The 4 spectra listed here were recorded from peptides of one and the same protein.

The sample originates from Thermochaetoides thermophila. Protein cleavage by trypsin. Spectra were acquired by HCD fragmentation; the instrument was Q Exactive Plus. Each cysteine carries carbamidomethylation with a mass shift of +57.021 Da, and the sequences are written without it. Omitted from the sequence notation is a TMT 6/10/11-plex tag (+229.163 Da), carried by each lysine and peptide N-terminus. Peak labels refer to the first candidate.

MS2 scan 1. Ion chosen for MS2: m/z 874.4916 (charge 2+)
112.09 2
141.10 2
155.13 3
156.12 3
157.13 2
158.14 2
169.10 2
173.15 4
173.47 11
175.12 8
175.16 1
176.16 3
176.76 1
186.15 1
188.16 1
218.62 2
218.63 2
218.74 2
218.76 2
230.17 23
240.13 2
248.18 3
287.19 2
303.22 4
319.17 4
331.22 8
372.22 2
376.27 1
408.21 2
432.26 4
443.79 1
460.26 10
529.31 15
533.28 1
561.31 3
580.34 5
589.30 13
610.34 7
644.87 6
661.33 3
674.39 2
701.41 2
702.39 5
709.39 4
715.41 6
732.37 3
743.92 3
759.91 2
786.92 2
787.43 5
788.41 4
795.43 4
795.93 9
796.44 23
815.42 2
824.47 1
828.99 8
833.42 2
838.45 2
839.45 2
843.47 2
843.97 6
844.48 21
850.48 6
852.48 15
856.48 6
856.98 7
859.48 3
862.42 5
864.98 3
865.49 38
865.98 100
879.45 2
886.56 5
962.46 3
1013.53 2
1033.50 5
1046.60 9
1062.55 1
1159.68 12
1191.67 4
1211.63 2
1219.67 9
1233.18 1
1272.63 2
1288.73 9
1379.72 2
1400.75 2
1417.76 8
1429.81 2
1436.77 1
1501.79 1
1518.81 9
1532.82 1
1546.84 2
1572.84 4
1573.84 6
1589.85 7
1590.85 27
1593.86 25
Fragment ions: 175.12 is y1 +R, 319.17 is y3 +GS, 529.31 is y5 +PI, 886.56 is y6 +K, 443.79 is y6 2+, 1046.60 is y7 +C, 1159.68 is y8 +L, 580.34 is y8 2+, 1288.73 is y9 +E, 644.87 is y9 2+, 1417.76 is y10 +E, 709.39 is y10 2+, 331.22 is b1 +T, 460.26 is b2 +E, 589.30 is b3 +E, 702.39 is b4 +L, 862.42 is b5 +C, 1219.67 is b6 +K, 610.34 is b6 2+, 1429.81 is b8 +PI, 715.41 is b8 2+, 743.92 is b9 2+ +G, 787.43 is b10 2+ +S, 1400.75 is y10-NH3, 303.22 is a1, 561.31 is a3, 674.39 is a4, 865.49 is precursor-H2O 2+, 865.98 is precursor-NH3 2+, 112.09 is imm. R-NH3, 230.17 is cleaved tag
Top candidate: TEELCKPIGSR (firm)

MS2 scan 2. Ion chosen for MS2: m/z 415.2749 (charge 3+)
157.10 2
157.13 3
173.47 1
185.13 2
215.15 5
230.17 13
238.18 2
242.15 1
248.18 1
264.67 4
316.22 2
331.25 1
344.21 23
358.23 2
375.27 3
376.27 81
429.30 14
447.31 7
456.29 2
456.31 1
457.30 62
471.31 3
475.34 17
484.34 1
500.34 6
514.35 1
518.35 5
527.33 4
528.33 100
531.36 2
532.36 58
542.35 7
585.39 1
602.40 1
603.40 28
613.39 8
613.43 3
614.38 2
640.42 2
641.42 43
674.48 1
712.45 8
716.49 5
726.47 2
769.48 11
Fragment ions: 376.27 is y1 +K, 475.34 is y2 +V, 238.18 is y2 2+, 532.36 is y3 +G, 603.40 is y4 +A, 716.49 is y5 +L, 344.21 is b1 +N, 457.30 is b2 +I, 528.33 is b3 +A, 641.42 is b4 +L, 712.45 is b5 +A, 769.48 is b6 +G, 514.35 is y3-H2O, 585.39 is y4-H2O, 316.22 is a1, 429.30 is a2, 500.34 is a3, 157.10 is int GV, 157.13 is int IA-CO, 185.13 is int IA, 242.15 is int LAG, 230.17 is cleaved tag
Top candidate: NIALAGVK (firm)

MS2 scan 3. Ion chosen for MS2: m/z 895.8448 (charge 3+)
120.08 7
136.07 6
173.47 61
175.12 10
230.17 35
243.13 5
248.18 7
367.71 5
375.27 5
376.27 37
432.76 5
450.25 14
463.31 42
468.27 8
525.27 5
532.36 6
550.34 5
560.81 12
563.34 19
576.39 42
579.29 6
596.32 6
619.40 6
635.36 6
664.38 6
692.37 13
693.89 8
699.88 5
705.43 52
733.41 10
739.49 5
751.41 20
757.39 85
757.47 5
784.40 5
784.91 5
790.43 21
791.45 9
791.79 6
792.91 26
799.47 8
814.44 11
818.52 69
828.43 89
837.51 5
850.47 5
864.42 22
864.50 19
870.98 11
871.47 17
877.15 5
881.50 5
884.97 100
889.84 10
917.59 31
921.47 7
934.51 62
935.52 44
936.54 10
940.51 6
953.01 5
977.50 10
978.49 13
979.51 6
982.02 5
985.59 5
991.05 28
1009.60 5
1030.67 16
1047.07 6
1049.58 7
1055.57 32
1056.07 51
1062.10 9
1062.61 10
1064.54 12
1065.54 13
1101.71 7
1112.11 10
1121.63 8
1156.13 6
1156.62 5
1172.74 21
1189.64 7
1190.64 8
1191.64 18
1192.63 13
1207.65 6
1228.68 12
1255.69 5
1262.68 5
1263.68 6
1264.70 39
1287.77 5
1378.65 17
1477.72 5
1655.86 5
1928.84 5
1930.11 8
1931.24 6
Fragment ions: 376.27 is y1 +K, 463.31 is y2 +S, 576.39 is y3 +L, 705.43 is y4 +E, 818.52 is y5 +L, 917.59 is y6 +V, 1030.67 is y7 +L, 1101.71 is y8 +A, 1172.74 is y9 +A, 1287.77 is y10 +D, 935.52 is y15 2+, 1062.10 is y17 2+ +PR, 450.25 is b2 +GY, 563.34 is b3 +L, 635.36 is b9 2+, 699.88 is b10 2+ +E, 757.39 is b11 2+ +D, 792.91 is b12 2+ +A, 1655.86 is b13 +A, 828.43 is b13 2+, 884.97 is b14 2+ +L, 934.51 is b15 2+ +V, 991.05 is b16 2+ +L, 1055.57 is b17 2+ +E, 1112.11 is b18 2+ +L, 799.47 is b5-NH3, 1009.60 is b7-NH3, 784.40 is b12-NH3 2+, 889.84 is precursor-H2O 3+, 243.13 is int LE, 136.07 is imm. Y, 230.17 is cleaved tag, 1056.07 is b17 2+ isotope
Top candidate: GYLPRPLNEEDAALVLELSK (firm)

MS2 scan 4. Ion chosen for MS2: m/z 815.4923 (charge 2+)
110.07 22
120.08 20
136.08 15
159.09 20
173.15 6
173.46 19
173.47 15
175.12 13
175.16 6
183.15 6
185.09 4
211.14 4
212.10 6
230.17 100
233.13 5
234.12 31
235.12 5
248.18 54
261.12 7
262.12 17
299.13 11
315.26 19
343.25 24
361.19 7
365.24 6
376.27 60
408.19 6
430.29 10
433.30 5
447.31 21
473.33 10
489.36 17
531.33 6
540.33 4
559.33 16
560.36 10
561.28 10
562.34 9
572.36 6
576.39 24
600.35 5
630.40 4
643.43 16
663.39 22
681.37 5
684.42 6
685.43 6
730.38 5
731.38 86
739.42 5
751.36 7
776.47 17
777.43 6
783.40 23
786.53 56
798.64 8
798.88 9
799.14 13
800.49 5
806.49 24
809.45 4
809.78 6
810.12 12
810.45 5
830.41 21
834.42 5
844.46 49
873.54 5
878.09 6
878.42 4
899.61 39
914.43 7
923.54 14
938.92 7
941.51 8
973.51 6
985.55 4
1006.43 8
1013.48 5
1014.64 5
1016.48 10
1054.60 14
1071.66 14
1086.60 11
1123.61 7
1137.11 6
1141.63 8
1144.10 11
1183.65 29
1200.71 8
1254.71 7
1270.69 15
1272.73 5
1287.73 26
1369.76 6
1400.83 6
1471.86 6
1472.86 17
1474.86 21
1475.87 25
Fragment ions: 376.27 is y1 +K, 489.36 is y2 +L, 576.39 is y3 +S, 786.53 is y5 +PI, 899.61 is y6 +L, 1014.64 is y7 +D, 1071.66 is y8 +G, 1200.71 is y9 +E, 1287.73 is y10 +S, 343.25 is b1 +I, 430.29 is b2 +S, 559.33 is b3 +E, 731.38 is b5 +GD, 844.46 is b6 +L, 941.51 is b7 +P, 1054.60 is b8 +I, 1141.63 is b9 +S, 1254.71 is b10 +L, 1123.61 is b9-H2O, 315.26 is a1, 531.33 is a3, 806.49 is precursor-H2O 2+, 230.17 is cleaved tag
Top candidate: ISEGDLPISLK (firm)

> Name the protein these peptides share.
peptidylprolyl isomerase (CTHT_0030680, G0S447, Chaetomium thermophilum).

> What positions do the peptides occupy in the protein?
ISEGDLPISLK (134-144), NIALAGVK (213-220), GYLPRPLNEEDAALVLELSK (468-487), TEELCKPIGSR (560-570).

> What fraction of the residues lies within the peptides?
50 of its 1181 residues (4%).